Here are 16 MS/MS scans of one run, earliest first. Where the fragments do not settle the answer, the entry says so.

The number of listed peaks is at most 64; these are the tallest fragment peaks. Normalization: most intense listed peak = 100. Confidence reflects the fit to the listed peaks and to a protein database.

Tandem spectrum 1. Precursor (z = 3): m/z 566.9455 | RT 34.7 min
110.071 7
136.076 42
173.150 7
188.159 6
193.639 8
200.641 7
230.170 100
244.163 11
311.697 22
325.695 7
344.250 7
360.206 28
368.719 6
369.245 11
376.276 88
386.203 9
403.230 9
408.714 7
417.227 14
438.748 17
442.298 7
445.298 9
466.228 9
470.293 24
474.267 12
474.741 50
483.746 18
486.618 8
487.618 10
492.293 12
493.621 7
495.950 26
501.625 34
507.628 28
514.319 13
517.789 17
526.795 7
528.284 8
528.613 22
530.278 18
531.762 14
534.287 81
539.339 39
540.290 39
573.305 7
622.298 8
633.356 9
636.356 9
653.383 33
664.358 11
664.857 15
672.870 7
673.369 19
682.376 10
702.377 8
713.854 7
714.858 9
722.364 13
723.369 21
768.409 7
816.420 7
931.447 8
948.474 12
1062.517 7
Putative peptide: [TMT6plex]-RTYS[Phospho]NDNYK[TMT6plex] (prob. 0.95)
Fragment assignments: 136.076 is immonium Y, 193.639 is b1(2+), 230.170 is cleaved tag, 244.163 is b2(2+), 325.695 is b3(2+), 360.206 is b4-H3PO4(2+), 376.276 is y1, 417.227 is b5-H3PO4(2+), 470.293 is b2-NH3, 474.741 is b6-H3PO4(2+), 531.762 is b7-H3PO4(2+), 534.287 is precursor-H3PO4(3+), 539.339 is y2, 633.356 is b3-NH3, 636.356 is y3-NH3, 653.383 is y3, 768.409 is y4, 948.474 is b6-H3PO4, 1062.517 is b7-H3PO4

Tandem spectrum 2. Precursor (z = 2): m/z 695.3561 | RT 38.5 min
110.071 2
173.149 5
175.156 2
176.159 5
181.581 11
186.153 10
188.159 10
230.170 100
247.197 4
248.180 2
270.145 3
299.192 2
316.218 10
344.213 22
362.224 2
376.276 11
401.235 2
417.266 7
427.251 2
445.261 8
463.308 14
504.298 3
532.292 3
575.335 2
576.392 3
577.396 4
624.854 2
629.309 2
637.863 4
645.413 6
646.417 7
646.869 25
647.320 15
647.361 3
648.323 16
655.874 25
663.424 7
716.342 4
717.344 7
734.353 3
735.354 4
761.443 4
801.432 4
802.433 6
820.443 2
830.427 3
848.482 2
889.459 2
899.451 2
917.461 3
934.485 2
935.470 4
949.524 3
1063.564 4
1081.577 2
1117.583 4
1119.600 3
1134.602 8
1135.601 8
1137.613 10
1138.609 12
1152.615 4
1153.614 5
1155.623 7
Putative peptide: [TMT6plex]-NTSDS[Phospho]LSK[TMT6plex] (prob. 0.98)
Fragment assignments: 230.170 is cleaved tag, 316.218 is a1, 344.213 is b1, 376.276 is y1, 417.266 is a2, 427.251 is b2-H2O, 445.261 is b2, 463.308 is y2, 504.298 is a3, 532.292 is b3, 576.392 is y3, 629.309 is b4-H2O, 645.413 is y4-H3PO4, 647.320 is b4, 716.342 is b5-H3PO4

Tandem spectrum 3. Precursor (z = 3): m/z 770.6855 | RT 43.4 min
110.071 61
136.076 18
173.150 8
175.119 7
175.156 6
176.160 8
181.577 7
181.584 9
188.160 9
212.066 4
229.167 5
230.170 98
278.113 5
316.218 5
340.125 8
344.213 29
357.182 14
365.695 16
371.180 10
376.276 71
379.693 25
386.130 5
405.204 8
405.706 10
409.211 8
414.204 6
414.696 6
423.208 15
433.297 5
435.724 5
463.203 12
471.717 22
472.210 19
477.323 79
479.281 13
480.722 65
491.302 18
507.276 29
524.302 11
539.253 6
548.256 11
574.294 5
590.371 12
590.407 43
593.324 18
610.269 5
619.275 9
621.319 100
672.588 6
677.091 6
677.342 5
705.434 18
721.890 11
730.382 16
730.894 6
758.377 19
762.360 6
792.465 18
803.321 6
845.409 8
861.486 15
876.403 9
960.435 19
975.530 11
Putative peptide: [TMT6plex]-NYNHSDYNNS[Phospho]SDITK[TMT6plex] (prob. 0.95) or [TMT6plex]-NYNHSDYNNSS[Phospho]DITK[TMT6plex] (prob. 0.05)
Fragment assignments for the leading candidate: 110.071 is immonium H, 136.076 is immonium Y, 230.170 is cleaved tag, 278.113 is YN internal, 316.218 is a1, 340.125 is HSD internal, 344.213 is b1, 371.180 is b4-NH3(2+), 376.276 is y1, 379.693 is b4(2+), 414.204 is b5-H2O(2+), 414.696 is b5-NH3(2+), 423.208 is b5(2+), 471.717 is b6-H2O(2+), 472.210 is b6-NH3(2+), 477.323 is y2, 479.281 is a2, 480.722 is b6(2+), 507.276 is b2, 590.407 is y3, 593.324 is a3, 610.269 is b8-H2O(2+), 619.275 is b8(2+), 621.319 is b3, 705.434 is y4, 730.382 is a4, 758.377 is b4, 792.465 is y5, 845.409 is b5, 861.486 is y6-H3PO4, 960.435 is b6, 975.530 is y7-H3PO4

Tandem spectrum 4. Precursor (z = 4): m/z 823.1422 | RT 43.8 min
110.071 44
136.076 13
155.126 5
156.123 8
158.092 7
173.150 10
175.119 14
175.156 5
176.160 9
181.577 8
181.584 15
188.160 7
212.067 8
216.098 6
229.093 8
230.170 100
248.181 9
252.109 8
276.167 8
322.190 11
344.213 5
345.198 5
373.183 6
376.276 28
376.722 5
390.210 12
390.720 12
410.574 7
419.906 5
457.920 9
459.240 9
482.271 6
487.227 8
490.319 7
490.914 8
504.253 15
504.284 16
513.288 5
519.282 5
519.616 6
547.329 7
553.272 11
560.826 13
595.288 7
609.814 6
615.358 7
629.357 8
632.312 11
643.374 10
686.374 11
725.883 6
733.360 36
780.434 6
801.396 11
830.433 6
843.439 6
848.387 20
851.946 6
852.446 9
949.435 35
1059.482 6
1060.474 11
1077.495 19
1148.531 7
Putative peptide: [TMT6plex]-RSTS[Phospho]HINLHNTTEINNAQTDTQNNTR (prob. 0.60) or [TMT6plex]-RST[Phospho]SHINLHNTTEINNAQTDTQNNTR (prob. 0.30) or [TMT6plex]-RS[Phospho]TSHINLHNTTEINNAQTDTQNNTR (prob. 0.10)
Fragment assignments for the leading candidate: 110.071 is immonium H, 158.092 is y1-NH3, 175.119 is y1, 216.098 is NT internal, 229.093 is NN internal, 230.170 is cleaved tag, 252.109 is HN internal, 276.167 is y2, 322.190 is b4-H3PO4(2+), 373.183 is y3-NH3, 390.210 is y3, 390.720 is b5-H3PO4(2+), 487.227 is y4-NH3, 504.253 is y4, 504.284 is b7-H3PO4(2+), 553.272 is b7(2+), 560.826 is b8-H3PO4(2+), 609.814 is b8(2+), 629.357 is b9-H3PO4(2+), 632.312 is y5, 643.374 is b4-H3PO4, 686.374 is b10-H3PO4(2+), 733.360 is y6, 780.434 is b5-H3PO4, 848.387 is y7, 851.946 is b13-H3PO4(2+), 852.446 is b13-H3PO4(2+) 13C, 949.435 is y8, 1059.482 is y9-H2O, 1060.474 is y9-NH3, 1077.495 is y9, 1148.531 is y10

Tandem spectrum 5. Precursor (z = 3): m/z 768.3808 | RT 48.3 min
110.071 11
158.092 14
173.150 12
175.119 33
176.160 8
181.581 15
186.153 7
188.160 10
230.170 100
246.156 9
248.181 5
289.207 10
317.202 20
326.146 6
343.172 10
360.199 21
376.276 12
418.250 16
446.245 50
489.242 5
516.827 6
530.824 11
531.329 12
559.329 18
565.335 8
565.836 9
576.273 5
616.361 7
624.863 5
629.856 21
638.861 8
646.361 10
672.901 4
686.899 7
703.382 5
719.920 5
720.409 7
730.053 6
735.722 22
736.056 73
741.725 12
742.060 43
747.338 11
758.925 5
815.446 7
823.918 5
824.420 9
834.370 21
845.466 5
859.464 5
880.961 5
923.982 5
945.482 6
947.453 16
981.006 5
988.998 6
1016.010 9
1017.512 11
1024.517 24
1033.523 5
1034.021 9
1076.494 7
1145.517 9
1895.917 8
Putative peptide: [TMT6plex]-SEISGK[TMT6plex]S[Phospho]EISGNSENAR (prob. 0.99)
Fragment assignments: 158.092 is y1-NH3, 175.119 is y1, 230.170 is cleaved tag, 246.156 is y2, 289.207 is a1, 317.202 is b1, 343.172 is y3-NH3, 360.199 is y3, 418.250 is a2, 446.245 is b2, 489.242 is y4, 530.824 is b6(2+), 531.329 is a3, 559.329 is b3, 565.335 is b7-H3PO4(2+), 565.836 is b7-H3PO4(2+) 13C, 576.273 is y5, 629.856 is b8-H3PO4(2+), 646.361 is b4, 703.382 is b5, 735.722 is precursor-H3PO4(3+), 747.338 is y7, 815.446 is b12-H3PO4(2+), 823.918 is y14-H3PO4(2+), 824.420 is y14-H3PO4(2+) 13C, 834.370 is y8, 947.453 is y9, 1076.494 is y10, 1145.517 is y11-H3PO4

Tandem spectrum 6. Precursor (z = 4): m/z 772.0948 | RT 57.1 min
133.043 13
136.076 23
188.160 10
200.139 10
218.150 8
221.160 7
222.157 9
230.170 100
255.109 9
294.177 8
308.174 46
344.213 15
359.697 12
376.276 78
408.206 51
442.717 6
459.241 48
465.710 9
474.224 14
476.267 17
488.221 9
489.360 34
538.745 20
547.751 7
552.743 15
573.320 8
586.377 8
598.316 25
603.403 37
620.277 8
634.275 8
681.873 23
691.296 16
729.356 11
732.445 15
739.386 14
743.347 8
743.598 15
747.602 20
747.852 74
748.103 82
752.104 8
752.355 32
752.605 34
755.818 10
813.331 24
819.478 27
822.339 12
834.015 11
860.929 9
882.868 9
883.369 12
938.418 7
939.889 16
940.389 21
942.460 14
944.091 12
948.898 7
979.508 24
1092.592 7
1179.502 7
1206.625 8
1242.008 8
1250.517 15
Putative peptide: [TMT6plex]-NDRMS[Phospho]C[Carbamidomethyl]EYNEDRNIC[Carbamidomethyl]SENLK[TMT6plex] (prob. 0.99)
Fragment assignments: 133.043 is immonium C(cam), 136.076 is immonium Y, 230.170 is cleaved tag, 308.174 is b3(2+), 344.213 is b1, 376.276 is y1, 408.206 is b5-H3PO4(2+), 459.241 is b2, 488.221 is b6-H3PO4(2+), 489.360 is y2, 552.743 is b7-H3PO4(2+), 586.377 is y3-NH3, 598.316 is b3-NH3, 603.403 is y3, 634.275 is b8-H3PO4(2+), 681.873 is y9(2+), 691.296 is b9-H3PO4(2+), 729.356 is b4-NH3, 732.445 is y4, 739.386 is y10(2+), 747.602 is precursor-H3PO4(4+), 755.818 is b10-H3PO4(2+), 813.331 is b11-H3PO4(2+), 819.478 is y5, 860.929 is y12(2+), 942.460 is y13(2+), 979.508 is y6, 1092.592 is y7

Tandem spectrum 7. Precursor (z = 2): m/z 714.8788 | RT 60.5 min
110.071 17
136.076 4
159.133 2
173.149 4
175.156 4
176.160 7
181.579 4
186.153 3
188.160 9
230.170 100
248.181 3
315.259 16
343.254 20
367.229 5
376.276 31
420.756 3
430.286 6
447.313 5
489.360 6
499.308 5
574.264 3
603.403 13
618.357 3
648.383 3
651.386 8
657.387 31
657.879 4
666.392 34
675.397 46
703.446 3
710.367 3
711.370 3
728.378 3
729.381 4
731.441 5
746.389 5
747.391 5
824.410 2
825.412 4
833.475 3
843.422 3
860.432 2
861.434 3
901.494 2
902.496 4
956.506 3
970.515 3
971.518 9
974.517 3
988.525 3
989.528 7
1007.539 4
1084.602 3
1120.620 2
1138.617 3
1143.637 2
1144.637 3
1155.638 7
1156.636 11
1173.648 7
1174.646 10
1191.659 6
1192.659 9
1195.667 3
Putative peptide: [TMT6plex]-LSS[Phospho]NDNIK[TMT6plex] (prob. 0.99)
Fragment assignments: 230.170 is cleaved tag, 315.259 is a1, 343.254 is b1, 376.276 is y1, 430.286 is b2, 489.360 is y2, 499.308 is b3-H3PO4, 603.403 is y3, 728.378 is b5-H3PO4, 901.494 is y6-H3PO4, 988.525 is y7-H3PO4

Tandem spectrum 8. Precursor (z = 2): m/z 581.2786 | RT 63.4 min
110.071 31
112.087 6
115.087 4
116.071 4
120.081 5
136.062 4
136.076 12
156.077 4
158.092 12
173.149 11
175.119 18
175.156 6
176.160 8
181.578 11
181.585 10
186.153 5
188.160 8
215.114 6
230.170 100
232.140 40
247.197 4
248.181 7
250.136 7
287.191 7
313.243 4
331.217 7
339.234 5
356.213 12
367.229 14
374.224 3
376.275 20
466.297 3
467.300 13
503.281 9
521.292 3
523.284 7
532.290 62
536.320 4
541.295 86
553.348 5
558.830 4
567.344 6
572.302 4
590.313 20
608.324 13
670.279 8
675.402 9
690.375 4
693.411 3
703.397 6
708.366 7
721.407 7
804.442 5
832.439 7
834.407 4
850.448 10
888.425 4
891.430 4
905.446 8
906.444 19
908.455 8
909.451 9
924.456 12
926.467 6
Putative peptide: [TMT6plex]-GS[Phospho]FSIEGR (prob. 0.90) or [TMT6plex]-GSFS[Phospho]IEGR (prob. 0.10)
Fragment assignments for the leading candidate: 112.087 is immonium R-NH3, 120.081 is immonium F, 158.092 is y1-NH3, 175.119 is y1, 215.114 is y2-NH3, 230.170 is cleaved tag, 232.140 is y2, 287.191 is b1, 356.213 is b2-H3PO4, 503.281 is b3-H3PO4, 532.290 is precursor-H3PO4(2+), 590.313 is b4-H3PO4, 670.279 is b4-H2O, 703.397 is b5-H3PO4, 708.366 is y6, 832.439 is b6-H3PO4

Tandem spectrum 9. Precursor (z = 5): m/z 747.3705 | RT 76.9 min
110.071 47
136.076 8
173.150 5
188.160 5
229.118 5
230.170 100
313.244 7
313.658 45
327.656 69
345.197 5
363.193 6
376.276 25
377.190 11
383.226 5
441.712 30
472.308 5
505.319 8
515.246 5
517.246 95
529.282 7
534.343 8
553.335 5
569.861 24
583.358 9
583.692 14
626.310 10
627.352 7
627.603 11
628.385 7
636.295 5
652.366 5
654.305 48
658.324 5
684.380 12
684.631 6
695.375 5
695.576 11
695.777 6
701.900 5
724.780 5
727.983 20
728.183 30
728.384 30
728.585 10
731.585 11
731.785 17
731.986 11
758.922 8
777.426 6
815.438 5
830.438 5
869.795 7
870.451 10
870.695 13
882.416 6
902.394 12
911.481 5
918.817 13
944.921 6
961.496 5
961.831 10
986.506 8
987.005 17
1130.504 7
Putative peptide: [TMT6plex]-DGDHVEFYNK[TMT6plex]PNEDNVS[Phospho]EK[TMT6plex]NEEK[TMT6plex] (prob. 0.98)
Fragment assignments: 110.071 is immonium H, 136.076 is immonium Y, 229.118 is VE internal, 230.170 is cleaved tag, 327.656 is b4(2+), 345.197 is b1, 376.276 is y1, 377.190 is b5(2+), 441.712 is b6(2+), 472.308 is NK[TMT6plex] internal, 505.319 is y2, 515.246 is b7(2+), 517.246 is b3, 553.335 is y5(2+), 626.310 is a4, 636.295 is b4-H2O, 652.366 is y7-H3PO4(2+), 654.305 is b4, 701.900 is y8-H3PO4(2+), 758.922 is y9-H3PO4(2+), 882.416 is b6, 986.506 is y13-H3PO4(2+), 987.005 is y13-H3PO4(2+) 13C

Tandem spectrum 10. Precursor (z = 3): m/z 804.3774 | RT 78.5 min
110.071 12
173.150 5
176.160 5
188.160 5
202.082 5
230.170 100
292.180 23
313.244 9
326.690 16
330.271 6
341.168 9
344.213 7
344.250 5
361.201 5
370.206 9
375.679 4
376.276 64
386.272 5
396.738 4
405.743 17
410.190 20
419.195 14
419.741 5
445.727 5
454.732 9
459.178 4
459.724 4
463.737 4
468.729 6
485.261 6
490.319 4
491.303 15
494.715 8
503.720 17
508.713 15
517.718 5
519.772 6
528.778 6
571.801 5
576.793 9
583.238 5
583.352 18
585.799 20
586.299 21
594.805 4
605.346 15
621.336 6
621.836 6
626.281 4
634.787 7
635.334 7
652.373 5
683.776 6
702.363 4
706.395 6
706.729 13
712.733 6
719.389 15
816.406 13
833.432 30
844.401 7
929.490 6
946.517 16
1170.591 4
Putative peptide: [TMT6plex]-RNT[Phospho]S[Phospho]SVMSNVINNNDK[TMT6plex] (prob. 0.90) or [TMT6plex]-RNT[Phospho]SS[Phospho]VMSNVINNNDK[TMT6plex] (prob. 0.10)
Fragment assignments for the leading candidate: 202.082 is SN internal, 230.170 is cleaved tag, 292.180 is b3-H3PO4(2+), 341.168 is b3(2+), 375.679 is b4-H3PO4(2+), 376.276 is y1, 386.272 is b1, 419.195 is b5-H3PO4(2+), 459.178 is b5-H2O(2+), 468.729 is b6-H3PO4(2+), 491.303 is y2, 508.713 is b6-H2O(2+), 517.718 is b6(2+), 571.801 is y8-NH3(2+), 583.238 is b7(2+), 583.352 is b3-H3PO4, 605.346 is y3, 634.787 is b9-H3PO4(2+), 683.776 is b9(2+), 702.363 is y4-NH3, 719.389 is y4, 816.406 is y5-NH3, 833.432 is y5, 929.490 is y6-NH3, 946.517 is y6

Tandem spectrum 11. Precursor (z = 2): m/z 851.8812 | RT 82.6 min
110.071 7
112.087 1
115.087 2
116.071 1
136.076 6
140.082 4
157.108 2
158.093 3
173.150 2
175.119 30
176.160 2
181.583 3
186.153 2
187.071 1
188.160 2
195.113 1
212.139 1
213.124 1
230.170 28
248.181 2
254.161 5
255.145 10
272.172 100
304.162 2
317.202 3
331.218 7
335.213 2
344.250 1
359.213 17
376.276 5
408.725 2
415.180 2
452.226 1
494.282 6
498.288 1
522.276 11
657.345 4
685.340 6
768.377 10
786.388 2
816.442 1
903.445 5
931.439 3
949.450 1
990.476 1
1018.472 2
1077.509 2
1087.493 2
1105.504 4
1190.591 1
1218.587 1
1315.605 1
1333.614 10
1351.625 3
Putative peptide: [TMT6plex]-EYYTYS[Phospho]SIDPR (prob. 0.65) or [TMT6plex]-EYYTYSS[Phospho]IDPR (prob. 0.35)
Fragment assignments for the leading candidate: 112.087 is immonium R-NH3, 136.076 is immonium Y, 157.108 is y1-H2O, 158.093 is y1-NH3, 175.119 is y1, 230.170 is cleaved tag, 254.161 is y2-H2O, 255.145 is y2-NH3, 272.172 is y2, 331.218 is a1, 359.213 is b1, 494.282 is a2, 522.276 is b2, 657.345 is a3, 685.340 is b3, 768.377 is b4-H2O, 786.388 is b4, 931.439 is b5-H2O, 949.450 is b5, 1018.472 is b6-H3PO4, 1105.504 is b7-H3PO4, 1218.587 is b8-H3PO4, 1333.614 is b9-H3PO4

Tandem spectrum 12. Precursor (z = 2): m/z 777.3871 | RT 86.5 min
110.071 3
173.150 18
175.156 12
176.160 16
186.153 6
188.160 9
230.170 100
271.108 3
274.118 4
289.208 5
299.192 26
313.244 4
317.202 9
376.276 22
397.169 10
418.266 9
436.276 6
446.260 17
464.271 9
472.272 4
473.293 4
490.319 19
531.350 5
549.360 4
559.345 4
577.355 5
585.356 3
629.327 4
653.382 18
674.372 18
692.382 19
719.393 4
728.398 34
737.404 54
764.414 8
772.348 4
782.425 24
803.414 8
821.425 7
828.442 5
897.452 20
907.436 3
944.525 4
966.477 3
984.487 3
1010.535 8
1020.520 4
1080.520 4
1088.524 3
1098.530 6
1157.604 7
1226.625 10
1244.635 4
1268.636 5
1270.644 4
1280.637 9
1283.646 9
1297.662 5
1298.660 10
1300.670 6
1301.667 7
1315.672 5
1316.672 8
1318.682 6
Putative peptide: [TMT6plex]-S[Phospho]FIDEYNK[TMT6plex] (prob. 0.99)
Fragment assignments: 230.170 is cleaved tag, 376.276 is y1, 397.169 is b1, 446.260 is b2-H3PO4, 473.293 is y2-NH3, 490.319 is y2, 559.345 is b3-H3PO4, 629.327 is a3, 653.382 is y3, 674.372 is b4-H3PO4, 728.398 is precursor-H3PO4(2+), 764.414 is y4-H2O, 772.348 is b4, 782.425 is y4, 803.414 is b5-H3PO4, 897.452 is y5, 966.477 is b6-H3PO4, 1010.535 is y6, 1080.520 is b7-H3PO4, 1157.604 is y7

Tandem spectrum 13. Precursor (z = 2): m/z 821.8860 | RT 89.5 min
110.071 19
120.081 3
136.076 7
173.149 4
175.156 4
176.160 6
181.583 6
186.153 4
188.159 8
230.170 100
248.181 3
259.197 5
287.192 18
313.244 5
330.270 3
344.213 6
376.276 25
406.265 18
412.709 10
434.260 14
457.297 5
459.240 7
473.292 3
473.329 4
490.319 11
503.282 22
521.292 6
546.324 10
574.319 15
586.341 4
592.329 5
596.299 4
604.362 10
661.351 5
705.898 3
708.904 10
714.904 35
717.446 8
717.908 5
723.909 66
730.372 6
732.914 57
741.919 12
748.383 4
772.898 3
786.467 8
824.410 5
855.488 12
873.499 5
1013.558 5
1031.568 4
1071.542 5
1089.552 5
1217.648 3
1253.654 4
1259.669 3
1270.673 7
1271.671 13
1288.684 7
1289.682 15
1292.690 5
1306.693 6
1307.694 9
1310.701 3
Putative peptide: [TMT6plex]-GFSAS[Phospho]S[Phospho]LNNK[TMT6plex] (prob. 0.70) or [TMT6plex]-GFS[Phospho]ASS[Phospho]LNNK[TMT6plex] (prob. 0.30)
Fragment assignments for the leading candidate: 120.081 is immonium F, 230.170 is cleaved tag, 259.197 is a1, 287.192 is b1, 376.276 is y1, 406.265 is a2, 434.260 is b2, 473.292 is y2-NH3, 490.319 is y2, 503.282 is b3-H2O, 521.292 is b3, 574.319 is b4-H2O, 592.329 is b4, 604.362 is y3, 661.351 is b5-H3PO4, 717.446 is y4, 772.898 is precursor-H3PO4(2+), 786.467 is y5-H3PO4

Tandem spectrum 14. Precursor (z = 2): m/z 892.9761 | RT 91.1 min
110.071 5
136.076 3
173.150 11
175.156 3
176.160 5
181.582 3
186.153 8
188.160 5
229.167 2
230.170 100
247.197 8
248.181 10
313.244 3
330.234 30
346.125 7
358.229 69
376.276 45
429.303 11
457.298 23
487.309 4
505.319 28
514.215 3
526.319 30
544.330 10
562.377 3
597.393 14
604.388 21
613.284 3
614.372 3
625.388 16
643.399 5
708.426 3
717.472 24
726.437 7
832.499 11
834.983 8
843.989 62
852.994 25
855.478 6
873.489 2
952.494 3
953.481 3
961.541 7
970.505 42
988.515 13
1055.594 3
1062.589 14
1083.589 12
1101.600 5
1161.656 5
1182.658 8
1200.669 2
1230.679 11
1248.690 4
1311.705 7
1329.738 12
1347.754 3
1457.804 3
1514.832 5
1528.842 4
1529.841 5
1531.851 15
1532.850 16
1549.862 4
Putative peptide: [TMT6plex]-QVS[Phospho]VTEDIVEK[TMT6plex] (prob. 0.90) or [TMT6plex]-QVSVT[Phospho]EDIVEK[TMT6plex] (prob. 0.10)
Fragment assignments for the leading candidate: 230.170 is cleaved tag, 330.234 is a1, 346.125 is TED internal, 358.229 is b1, 376.276 is y1, 429.303 is a2, 457.298 is b2, 487.309 is y2-H2O, 505.319 is y2, 526.319 is b3-H3PO4, 604.388 is y3, 625.388 is b4-H3PO4, 717.472 is y4, 726.437 is b5-H3PO4, 832.499 is y5, 843.989 is precursor-H3PO4(2+), 855.478 is b6-H3PO4, 961.541 is y6, 970.505 is b7-H3PO4, 1062.589 is y7, 1083.589 is b8-H3PO4, 1161.656 is y8, 1182.658 is b9-H3PO4, 1230.679 is y9-H3PO4, 1311.705 is b10-H3PO4, 1329.738 is y10-H3PO4

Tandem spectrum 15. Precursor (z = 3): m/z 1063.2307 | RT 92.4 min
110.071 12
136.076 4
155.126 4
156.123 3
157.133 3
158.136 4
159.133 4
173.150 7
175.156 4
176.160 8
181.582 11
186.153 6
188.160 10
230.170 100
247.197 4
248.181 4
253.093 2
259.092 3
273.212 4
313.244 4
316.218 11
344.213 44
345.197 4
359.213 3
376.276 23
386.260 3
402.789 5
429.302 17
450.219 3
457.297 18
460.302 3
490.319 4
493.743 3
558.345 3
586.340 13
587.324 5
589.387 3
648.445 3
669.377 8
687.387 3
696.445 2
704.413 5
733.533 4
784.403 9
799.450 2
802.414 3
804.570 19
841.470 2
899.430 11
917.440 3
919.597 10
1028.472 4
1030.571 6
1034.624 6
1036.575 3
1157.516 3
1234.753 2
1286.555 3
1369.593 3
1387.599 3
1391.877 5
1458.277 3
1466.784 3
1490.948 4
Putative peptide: [TMT6plex]-NIET[Phospho]DDEEETLVVK[TMT6plex]DDAK[TMT6plex]K[TMT6plex] (prob. 0.55) or [TMT6plex]-NIETDDEEET[Phospho]LVVK[TMT6plex]DDAK[TMT6plex]K[TMT6plex] (prob. 0.45)
Fragment assignments for the leading candidate: 230.170 is cleaved tag, 259.092 is EE internal, 316.218 is a1, 344.213 is b1, 376.276 is y1, 402.789 is y3(2+), 429.302 is a2, 457.297 is b2, 460.302 is y4(2+), 558.345 is a3, 586.340 is b3, 669.377 is b4-H3PO4, 687.387 is VK[TMT6plex]DD internal, 696.445 is y6(2+), 733.533 is y2, 784.403 is b5-H3PO4, 804.570 is y3, 899.430 is b6-H3PO4, 919.597 is y4, 1028.472 is b7-H3PO4, 1030.571 is precursor-H3PO4(3+), 1034.624 is y5, 1157.516 is b8-H3PO4, 1286.555 is b9-H3PO4, 1387.599 is b10-H3PO4, 1391.877 is y6, 1490.948 is y7

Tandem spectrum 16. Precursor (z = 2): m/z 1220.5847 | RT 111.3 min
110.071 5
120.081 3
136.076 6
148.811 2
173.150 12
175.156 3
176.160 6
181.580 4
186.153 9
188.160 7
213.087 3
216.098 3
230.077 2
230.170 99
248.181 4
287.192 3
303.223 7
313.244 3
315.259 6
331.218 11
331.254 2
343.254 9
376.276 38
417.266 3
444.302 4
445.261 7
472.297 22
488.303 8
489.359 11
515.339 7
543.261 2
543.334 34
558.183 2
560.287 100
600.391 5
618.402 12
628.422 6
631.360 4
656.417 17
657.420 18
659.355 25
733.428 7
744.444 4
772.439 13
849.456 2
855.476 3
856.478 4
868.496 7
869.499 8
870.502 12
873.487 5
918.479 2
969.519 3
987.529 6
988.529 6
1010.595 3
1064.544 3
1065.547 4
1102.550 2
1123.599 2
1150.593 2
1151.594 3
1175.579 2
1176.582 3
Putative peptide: [TMT6plex]-TNDVLTNYQFS[Phospho]DDEIK[TMT6plex] (prob. 0.98)
Fragment assignments: 120.081 is immonium F, 136.076 is immonium Y, 216.098 is TN internal, 230.077 is ND internal, 230.170 is cleaved tag, 303.223 is a1, 331.218 is b1, 376.276 is y1, 417.266 is a2, 445.261 is b2, 489.359 is y2, 543.261 is b3-NH3, 560.287 is b3, 600.391 is y3-H2O, 618.402 is y3, 631.360 is a4, 659.355 is b4, 733.428 is y4, 744.444 is a5, 772.439 is b5, 855.476 is b6-H2O, 873.487 is b6, 969.519 is b7-H2O, 987.529 is b7, 988.529 is b7 13C, 1064.544 is y7-H3PO4, 1150.593 is b8

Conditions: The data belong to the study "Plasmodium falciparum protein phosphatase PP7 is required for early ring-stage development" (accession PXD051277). Organism(s): Plasmodium falciparum 3D7. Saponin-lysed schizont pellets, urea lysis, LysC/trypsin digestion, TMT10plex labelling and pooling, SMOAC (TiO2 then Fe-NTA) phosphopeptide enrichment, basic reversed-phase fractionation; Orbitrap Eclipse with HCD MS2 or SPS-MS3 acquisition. Proteins were digested with trypsin. Spectra were acquired by HCD fragmentation; the instrument was Orbitrap Eclipse.